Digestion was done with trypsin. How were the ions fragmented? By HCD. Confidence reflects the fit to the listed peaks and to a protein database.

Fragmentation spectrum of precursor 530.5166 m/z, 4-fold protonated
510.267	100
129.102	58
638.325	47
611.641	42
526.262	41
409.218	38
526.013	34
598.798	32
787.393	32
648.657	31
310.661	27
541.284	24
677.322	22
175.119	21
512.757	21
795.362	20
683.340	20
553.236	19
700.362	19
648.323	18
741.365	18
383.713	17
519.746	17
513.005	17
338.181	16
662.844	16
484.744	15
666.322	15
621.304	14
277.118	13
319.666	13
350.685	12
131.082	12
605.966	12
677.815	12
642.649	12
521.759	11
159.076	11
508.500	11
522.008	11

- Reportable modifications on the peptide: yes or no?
  Modifications to report: none.

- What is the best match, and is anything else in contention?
  ASQHELEKDLSDKQTAYR (confidence 0.99)

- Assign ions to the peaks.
  131.082 -> a2; 159.076 -> b2; 175.119 -> y1; 310.661 -> y5-H2O++; 319.666 -> y5++; 338.181 -> y2; 383.713 -> y6++; 409.218 -> y3; 484.744 -> y8++; 510.267 -> y4; 512.757 -> y17++++; 513.005 -> y17++++ 13C; 519.746 -> b9++; 526.013 -> prec-H2O++++; 526.262 -> prec-NH3++++; 541.284 -> y9++; 553.236 -> b5; 598.798 -> y10++; 611.641 -> y15+++; 621.304 -> y5-NH3; 638.325 -> y5; 662.844 -> y11++; 666.322 -> b6; 677.322 -> b12++; 683.340 -> y17+++; 741.365 -> b13++; 795.362 -> b7